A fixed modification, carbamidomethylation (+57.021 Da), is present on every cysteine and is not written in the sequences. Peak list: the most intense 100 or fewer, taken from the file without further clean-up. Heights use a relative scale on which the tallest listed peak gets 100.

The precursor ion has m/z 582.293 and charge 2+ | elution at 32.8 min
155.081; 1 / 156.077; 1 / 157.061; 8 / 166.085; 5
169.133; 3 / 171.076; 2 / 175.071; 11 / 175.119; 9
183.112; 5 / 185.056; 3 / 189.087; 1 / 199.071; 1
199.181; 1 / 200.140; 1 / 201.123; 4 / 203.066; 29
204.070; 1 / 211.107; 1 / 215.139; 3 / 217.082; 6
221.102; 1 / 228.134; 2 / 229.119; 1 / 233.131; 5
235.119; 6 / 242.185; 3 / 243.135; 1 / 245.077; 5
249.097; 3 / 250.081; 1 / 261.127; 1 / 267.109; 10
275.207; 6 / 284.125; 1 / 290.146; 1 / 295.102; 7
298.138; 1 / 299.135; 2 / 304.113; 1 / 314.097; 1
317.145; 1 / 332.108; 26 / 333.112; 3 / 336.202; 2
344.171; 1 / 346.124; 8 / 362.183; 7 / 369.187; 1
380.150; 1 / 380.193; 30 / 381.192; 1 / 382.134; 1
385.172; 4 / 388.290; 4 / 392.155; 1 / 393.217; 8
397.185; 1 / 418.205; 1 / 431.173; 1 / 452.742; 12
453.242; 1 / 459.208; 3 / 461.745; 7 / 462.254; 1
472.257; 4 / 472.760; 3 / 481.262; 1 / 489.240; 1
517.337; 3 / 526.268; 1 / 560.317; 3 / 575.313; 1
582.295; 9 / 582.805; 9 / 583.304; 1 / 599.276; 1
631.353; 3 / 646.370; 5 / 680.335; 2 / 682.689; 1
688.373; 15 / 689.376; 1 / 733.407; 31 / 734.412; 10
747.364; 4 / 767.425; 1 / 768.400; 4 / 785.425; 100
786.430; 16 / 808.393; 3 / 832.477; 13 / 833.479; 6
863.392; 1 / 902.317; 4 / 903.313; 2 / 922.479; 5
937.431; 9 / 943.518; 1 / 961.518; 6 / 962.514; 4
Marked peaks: 175.071 a2 | 185.056 b2-H2O | 203.066 b2 | 204.070 b2 13C | 275.207 y2 | 304.113 a3 | 314.097 b3-H2O | 332.108 b3 | 333.112 b3 13C | 346.124 internal SQ[Deamidated]E | 388.290 y3 | 431.173 b4 | 459.208 internal SQ[Deamidated]EL | 472.257 y8-H2O(2+) | 472.760 y8-H2O(2+) 13C | 481.262 y8(2+) | 517.337 y4 | 582.295 p(2+) | 646.370 y5 | 733.407 y6 | 734.412 y6 13C | 832.477 y7 | 833.479 y7 13C | 943.518 y8-H2O | 961.518 y8 | 962.514 y8 13C
Best hit: SDEVSQ[Deamidated]ELKK (99%)
PTMs: deamidation on Q6
Theoretical neutral mass: 1162.5717 Da
Share of listed intensity explained: 35%
Cleavages seen: 7 of 9

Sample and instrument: Proteins were digested with trypsin. The measurements were made on Q Exactive.